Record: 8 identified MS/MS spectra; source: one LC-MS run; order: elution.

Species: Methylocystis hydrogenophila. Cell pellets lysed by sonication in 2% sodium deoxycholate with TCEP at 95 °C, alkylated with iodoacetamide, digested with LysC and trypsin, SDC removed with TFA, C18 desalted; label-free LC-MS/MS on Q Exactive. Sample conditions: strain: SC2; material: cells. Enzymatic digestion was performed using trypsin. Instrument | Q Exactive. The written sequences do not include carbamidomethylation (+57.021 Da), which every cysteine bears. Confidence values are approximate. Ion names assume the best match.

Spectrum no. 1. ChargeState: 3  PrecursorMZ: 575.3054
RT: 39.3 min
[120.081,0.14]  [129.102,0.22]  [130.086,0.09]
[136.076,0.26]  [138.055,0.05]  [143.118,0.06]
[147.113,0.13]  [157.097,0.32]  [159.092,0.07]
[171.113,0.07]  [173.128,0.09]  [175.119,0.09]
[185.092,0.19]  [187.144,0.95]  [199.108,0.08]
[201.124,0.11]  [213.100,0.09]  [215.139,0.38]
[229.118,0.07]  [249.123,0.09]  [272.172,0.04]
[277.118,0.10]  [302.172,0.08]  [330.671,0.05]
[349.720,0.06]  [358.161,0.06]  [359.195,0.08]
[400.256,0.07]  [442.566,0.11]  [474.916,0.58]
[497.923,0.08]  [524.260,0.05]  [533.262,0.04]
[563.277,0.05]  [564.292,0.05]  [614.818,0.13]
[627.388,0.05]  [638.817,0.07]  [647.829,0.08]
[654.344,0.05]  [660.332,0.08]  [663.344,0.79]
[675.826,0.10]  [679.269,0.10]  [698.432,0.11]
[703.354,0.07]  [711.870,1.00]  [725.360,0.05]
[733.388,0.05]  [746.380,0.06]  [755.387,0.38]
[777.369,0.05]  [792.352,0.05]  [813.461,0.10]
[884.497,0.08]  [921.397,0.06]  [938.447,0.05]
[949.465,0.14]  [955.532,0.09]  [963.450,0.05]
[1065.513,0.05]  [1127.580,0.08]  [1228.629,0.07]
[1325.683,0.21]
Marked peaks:
y1-H2O: 129.10
y1-NH3: 130.09
y1: 147.11
int GV: 157.10
int PT-CO: 171.11
int LS-CO: 173.13
int SP: 185.09
a2: 187.14
int PT: 199.11
int LS: 201.12
b2: 215.14
b3: 302.17
y7(2+): 349.72
y4: 400.26
y15(3+): 474.92
y12(2+): 564.29
y13(2+): 614.82
y6: 627.39
b7: 654.34
y14(2+): 663.34
y7: 698.43
y15-NH3(2+): 703.35
y15(2+): 711.87
y16-H2O(2+): 746.38
y16(2+): 755.39
y8: 813.46
y9: 884.50
y10: 955.53
y12: 1127.58
y13: 1228.63
y14: 1325.68
Peptide call: TLSPPTGDAADAARPGVK
Certainty: very strong
Alternative assignments: n/a
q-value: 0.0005

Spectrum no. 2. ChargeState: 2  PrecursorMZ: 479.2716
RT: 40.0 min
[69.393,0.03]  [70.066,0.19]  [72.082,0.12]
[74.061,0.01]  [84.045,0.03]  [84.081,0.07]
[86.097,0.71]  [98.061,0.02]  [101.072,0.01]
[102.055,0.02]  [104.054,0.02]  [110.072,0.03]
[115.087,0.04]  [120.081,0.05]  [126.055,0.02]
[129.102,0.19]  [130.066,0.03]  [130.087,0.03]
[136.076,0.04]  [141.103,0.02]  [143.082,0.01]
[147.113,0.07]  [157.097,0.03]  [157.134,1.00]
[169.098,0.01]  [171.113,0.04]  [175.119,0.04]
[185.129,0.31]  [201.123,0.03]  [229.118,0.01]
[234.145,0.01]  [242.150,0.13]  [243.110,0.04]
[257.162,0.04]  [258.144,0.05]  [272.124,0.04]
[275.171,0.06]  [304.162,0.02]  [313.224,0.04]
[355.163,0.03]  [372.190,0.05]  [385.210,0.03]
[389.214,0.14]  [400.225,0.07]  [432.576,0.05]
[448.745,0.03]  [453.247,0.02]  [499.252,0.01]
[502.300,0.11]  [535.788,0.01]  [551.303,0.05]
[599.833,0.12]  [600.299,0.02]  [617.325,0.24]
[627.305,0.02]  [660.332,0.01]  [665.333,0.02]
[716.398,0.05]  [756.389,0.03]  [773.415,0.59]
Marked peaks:
V immonium: 72.08
Q-NH3 immonium: 84.05
K-NH3 immonium: 84.08
L/I immonium: 86.10
Q immonium: 101.07
y1-H2O: 129.10
y1-NH3: 130.09
y1: 147.11
int GV: 157.10
a2: 157.13
int LG: 171.11
b2: 185.13
int DI-CO: 201.12
int DI: 229.12
b3: 242.15
int NQ: 243.11
y2-H2O: 257.16
y2-NH3: 258.14
int GVD: 272.12
y2: 275.17
y3-NH3: 372.19
int LGVD: 385.21
y3: 389.21
y4: 502.30
y5-NH3: 600.30
y5: 617.33
y6: 716.40
y7-NH3: 756.39
y7: 773.42
Peptide call: ALGVDINQK
Certainty: very strong
Alternative assignments: n/a
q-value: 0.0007

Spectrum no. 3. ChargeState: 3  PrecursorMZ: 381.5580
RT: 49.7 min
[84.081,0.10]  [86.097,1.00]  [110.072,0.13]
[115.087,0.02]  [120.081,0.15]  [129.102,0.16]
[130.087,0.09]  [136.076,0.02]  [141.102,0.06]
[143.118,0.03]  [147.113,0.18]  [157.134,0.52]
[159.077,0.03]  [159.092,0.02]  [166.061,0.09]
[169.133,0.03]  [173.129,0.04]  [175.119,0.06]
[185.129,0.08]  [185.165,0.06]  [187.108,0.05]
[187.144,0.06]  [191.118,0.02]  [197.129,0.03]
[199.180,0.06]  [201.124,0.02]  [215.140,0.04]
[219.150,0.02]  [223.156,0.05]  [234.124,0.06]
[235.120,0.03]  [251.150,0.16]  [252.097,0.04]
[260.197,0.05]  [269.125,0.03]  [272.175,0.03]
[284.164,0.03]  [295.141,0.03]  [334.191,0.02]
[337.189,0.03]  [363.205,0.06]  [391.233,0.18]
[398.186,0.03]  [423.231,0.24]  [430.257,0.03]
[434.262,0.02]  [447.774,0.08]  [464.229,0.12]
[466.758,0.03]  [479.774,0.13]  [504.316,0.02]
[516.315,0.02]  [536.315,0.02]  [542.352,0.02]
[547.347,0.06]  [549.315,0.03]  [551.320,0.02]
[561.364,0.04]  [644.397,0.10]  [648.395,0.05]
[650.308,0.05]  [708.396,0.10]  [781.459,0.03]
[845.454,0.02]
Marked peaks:
K-NH3 immonium: 84.08
L/I immonium: 86.10
H immonium: 110.07
y1-H2O: 129.10
y1-NH3: 130.09
y1: 147.11
a2: 157.13
int LS-CO: 173.13
b2: 185.13
int TL-CO: 187.14
int TL-H2O: 197.13
int LS: 201.12
int TL: 215.14
int LH-CO: 223.16
int LH: 251.15
y2: 260.20
y7-CH4SO(2+): 391.23
int LHM[Oxidation]: 398.19
y7(2+): 423.23
y8-CH4SO(2+): 447.77
y8(2+): 479.77
y9-CH4SO(2+): 504.32
y9(2+): 536.32
y5: 561.36
y6-CH4SO: 644.40
y6: 708.40
y7-CH4SO: 781.46
y7: 845.45
Peptide call: AILHM[Oxidation]LSTLK
Certainty: very strong
Alternative assignments: n/a
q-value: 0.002

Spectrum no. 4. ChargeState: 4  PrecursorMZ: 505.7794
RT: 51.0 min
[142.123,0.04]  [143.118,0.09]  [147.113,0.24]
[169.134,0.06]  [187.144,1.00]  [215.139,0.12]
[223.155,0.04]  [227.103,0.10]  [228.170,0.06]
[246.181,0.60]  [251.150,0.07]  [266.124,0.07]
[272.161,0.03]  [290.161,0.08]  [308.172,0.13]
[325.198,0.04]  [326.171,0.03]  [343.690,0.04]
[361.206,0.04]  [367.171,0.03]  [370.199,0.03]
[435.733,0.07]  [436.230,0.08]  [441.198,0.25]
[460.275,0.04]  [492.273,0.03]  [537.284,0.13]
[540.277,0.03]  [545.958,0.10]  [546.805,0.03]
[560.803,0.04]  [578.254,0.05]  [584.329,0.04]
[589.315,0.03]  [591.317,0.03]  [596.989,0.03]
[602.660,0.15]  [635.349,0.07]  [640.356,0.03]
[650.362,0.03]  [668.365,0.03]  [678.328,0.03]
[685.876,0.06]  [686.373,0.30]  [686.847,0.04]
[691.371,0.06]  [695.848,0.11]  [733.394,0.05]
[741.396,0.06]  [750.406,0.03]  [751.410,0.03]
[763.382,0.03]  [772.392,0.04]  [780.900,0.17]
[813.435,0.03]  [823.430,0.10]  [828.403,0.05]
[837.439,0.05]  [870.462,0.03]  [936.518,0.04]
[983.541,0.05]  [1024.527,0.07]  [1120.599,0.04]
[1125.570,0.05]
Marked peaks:
y1: 147.11
a2: 187.14
b2: 215.14
int LH-CO: 223.16
int PE: 227.10
y2-H2O: 228.17
y2: 246.18
int LH: 251.15
int HQ: 266.12
b3: 272.16
int GLH: 308.17
int PEV: 326.17
y6(2+): 343.69
y3: 361.21
int HQT: 367.17
int GLHQ: 436.23
int PEVD: 441.20
y4: 460.28
y14(3+): 545.96
int PVHLH: 584.33
y5: 589.32
y16(3+): 602.66
y11(2+): 635.35
y17(3+): 640.36
b6: 650.36
y6-H2O: 668.37
y12(2+): 685.88
y6: 686.37
b7-H2O: 733.39
y13-NH3(2+): 741.40
b7: 751.41
y7: 823.43
y8: 936.52
Peptide call: TLGLHQTPVHLHPEVDVK
Certainty: very strong
Alternative assignments: n/a
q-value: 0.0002

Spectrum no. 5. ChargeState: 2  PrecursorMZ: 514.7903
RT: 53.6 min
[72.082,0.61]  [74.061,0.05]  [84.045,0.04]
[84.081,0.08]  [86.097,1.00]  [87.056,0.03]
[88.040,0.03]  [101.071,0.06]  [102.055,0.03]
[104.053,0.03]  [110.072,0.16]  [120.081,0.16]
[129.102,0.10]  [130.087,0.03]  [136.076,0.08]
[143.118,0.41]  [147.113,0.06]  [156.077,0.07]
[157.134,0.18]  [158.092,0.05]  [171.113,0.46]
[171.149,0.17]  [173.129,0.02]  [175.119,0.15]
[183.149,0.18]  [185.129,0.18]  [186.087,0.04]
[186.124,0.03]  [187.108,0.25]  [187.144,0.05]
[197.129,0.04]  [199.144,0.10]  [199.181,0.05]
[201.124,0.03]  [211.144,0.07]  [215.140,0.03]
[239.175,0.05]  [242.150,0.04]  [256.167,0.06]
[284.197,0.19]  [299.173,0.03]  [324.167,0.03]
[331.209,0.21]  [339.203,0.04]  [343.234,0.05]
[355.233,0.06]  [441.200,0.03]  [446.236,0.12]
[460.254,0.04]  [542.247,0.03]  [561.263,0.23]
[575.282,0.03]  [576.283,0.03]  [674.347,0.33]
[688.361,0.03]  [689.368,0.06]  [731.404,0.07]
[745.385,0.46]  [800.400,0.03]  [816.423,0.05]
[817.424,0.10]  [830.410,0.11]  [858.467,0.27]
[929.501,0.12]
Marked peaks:
V immonium: 72.08
L/I immonium: 86.10
D immonium: 88.04
a2: 143.12
int AL-CO: 157.13
y1-NH3: 158.09
b2: 171.11
y1: 175.12
int AL: 185.13
int ALA: 256.17
b3: 284.20
y3: 331.21
b4: 355.23
y4: 446.24
y5: 561.26
y6: 674.35
y7: 745.39
y8: 858.47
y9: 929.50
Peptide call: VALAIDDGVR
Certainty: very strong
Alternative assignments: n/a
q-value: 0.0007

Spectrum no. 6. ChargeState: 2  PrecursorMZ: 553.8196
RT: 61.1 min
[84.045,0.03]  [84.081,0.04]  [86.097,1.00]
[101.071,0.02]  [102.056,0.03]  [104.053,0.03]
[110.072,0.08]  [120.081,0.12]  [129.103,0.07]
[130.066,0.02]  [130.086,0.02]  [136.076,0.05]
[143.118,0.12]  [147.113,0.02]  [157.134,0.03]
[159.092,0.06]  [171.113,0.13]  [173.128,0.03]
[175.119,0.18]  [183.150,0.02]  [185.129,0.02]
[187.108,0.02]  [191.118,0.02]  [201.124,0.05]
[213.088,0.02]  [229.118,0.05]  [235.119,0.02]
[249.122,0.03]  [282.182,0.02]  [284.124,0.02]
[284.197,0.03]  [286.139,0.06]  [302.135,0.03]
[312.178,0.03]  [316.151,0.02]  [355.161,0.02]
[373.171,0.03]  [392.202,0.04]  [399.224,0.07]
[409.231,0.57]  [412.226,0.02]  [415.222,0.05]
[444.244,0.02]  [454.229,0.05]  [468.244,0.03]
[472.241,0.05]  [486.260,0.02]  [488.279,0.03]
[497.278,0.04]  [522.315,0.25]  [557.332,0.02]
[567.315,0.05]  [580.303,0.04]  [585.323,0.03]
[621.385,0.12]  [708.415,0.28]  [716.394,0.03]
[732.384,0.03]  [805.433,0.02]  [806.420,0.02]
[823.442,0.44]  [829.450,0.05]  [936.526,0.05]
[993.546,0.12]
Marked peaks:
L/I immonium: 86.10
H immonium: 110.07
a2: 143.12
b2: 171.11
y1: 175.12
int SV: 187.11
int ID-CO: 201.12
int ID: 229.12
int PH: 235.12
int DSV-H2O: 284.12
b3: 284.20
int GID: 286.14
int DSV: 302.14
y2: 312.18
int IDS: 316.15
int GIDS: 373.17
y3-NH3: 392.20
b4: 399.22
y3: 409.23
y7(2+): 412.23
int IDSV: 415.22
b5-H2O: 468.24
b5: 486.26
y9(2+): 497.28
y4: 522.32
a6: 557.33
b6-H2O: 567.32
b6: 585.32
y5: 621.39
y6: 708.42
y7-H2O: 805.43
y7-NH3: 806.42
y7: 823.44
y8: 936.53
y9: 993.55
Peptide call: LGIDSVIPHR
Certainty: very strong
Alternative assignments: n/a
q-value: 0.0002

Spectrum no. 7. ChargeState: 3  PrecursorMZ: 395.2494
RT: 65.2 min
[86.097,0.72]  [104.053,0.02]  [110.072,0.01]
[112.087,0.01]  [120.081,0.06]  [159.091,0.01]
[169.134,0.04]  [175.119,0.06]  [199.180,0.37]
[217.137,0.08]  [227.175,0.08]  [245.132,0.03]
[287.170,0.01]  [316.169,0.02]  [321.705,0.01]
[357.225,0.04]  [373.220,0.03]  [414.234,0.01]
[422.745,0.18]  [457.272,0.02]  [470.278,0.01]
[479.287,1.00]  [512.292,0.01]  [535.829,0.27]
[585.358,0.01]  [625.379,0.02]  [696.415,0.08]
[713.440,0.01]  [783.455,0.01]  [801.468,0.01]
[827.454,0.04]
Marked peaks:
L/I immonium: 86.10
M immonium: 104.05
R-NH3 immonium: 112.09
y1: 175.12
a2: 199.18
int IM-CO: 217.14
b2: 227.18
int IM: 245.13
int IMA: 316.17
y5(2+): 321.71
y6(2+): 357.23
y3: 373.22
y7-NH3(2+): 414.23
y7(2+): 422.75
y8-H2O(2+): 470.28
y8(2+): 479.29
y4-NH3: 512.29
y9(2+): 535.83
y5-NH3: 625.38
y6-NH3: 696.42
y6: 713.44
y7-NH3: 827.45
Peptide call: LIIMALRPTR
Certainty: very strong
Alternative assignments: n/a
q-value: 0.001

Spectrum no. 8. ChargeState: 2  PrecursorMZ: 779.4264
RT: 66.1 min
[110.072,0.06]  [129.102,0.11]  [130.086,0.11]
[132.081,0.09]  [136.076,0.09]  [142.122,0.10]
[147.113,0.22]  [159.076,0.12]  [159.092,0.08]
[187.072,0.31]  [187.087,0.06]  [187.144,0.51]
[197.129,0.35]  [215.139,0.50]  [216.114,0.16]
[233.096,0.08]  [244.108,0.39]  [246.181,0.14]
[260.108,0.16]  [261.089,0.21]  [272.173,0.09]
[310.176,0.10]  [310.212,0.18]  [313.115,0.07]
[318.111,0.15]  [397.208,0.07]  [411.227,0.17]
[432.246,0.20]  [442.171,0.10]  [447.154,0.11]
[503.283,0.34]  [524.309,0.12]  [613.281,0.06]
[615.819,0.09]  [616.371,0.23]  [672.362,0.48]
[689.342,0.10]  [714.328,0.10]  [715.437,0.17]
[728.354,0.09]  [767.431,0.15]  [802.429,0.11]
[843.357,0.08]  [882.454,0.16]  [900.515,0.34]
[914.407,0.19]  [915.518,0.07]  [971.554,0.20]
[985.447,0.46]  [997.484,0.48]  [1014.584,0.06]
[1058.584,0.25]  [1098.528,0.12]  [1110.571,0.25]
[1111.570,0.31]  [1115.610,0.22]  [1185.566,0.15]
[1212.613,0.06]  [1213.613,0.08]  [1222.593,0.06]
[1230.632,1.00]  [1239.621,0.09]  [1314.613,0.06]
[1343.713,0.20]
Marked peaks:
y1-H2O: 129.10
y1-NH3: 130.09
y1: 147.11
int SA: 159.08
int GE: 187.07
a2: 187.14
b2-H2O: 197.13
b2: 215.14
y2: 246.18
b3-H2O: 310.21
y4: 432.25
y5: 503.28
y13(2+): 615.82
y6: 616.37
y14(2+): 672.36
y7: 715.44
y9: 900.52
y10: 971.55
y11: 1058.58
y12: 1115.61
y13-H2O: 1212.61
y13-NH3: 1213.61
y13: 1230.63
y14: 1343.71
Peptide call: ITIDGSAGQVIAGEVK
Certainty: very strong
Alternative assignments: n/a
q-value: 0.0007